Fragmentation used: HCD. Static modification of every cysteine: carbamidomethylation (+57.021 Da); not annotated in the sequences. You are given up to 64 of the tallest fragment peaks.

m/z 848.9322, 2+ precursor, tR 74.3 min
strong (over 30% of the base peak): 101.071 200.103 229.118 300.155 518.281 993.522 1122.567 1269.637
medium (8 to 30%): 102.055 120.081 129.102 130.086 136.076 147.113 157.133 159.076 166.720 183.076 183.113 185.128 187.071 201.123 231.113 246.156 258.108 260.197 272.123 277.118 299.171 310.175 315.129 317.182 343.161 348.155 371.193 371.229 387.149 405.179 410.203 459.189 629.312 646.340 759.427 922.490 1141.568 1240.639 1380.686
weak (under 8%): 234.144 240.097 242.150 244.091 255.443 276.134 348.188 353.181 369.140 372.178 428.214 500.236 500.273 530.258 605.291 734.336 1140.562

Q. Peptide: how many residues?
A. Number of residues: 14.

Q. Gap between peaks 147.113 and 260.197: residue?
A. Gap 113.084: leucine or isoleucine (L/I), residue mass 113.084.

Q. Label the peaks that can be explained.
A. b2 (229.118), b3 (300.155), y8 (993.522), Q immonium (101.071), int AQ (200.103), y4 (518.281), y10 (1269.637), y9 (1122.567), Y immonium (136.076), int DAQ (315.129), y6 (759.427), int QE (258.108), F immonium (120.081), y7 (922.490), y1-H2O (129.102), y5 (646.340), a2 (201.123), int DA (187.071), y2 (260.197), y1 (147.113), b4-H2O (410.203), int DA-CO (159.076), int QEE (387.149), int FEA (348.155), E immonium (102.055), int QFE (405.179), int LQE (371.193), y5-NH3 (629.312), int FE (277.118), y1-NH3 (130.086), y3-H2O (371.229), int LQE-H2O (353.181), int LQEE (500.236), b4 (428.214), y4-H2O (500.273), int EEL (372.178), int QE-H2O (240.097), int LQ (242.150), int QEE-H2O (369.140), int QF (276.134)

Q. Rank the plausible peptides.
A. IDAQFEAYLQEELK
Match confidence: firm, 99%

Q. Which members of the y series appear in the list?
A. y1, y2, y4, y5, y6, y7, y8, y9 and y10.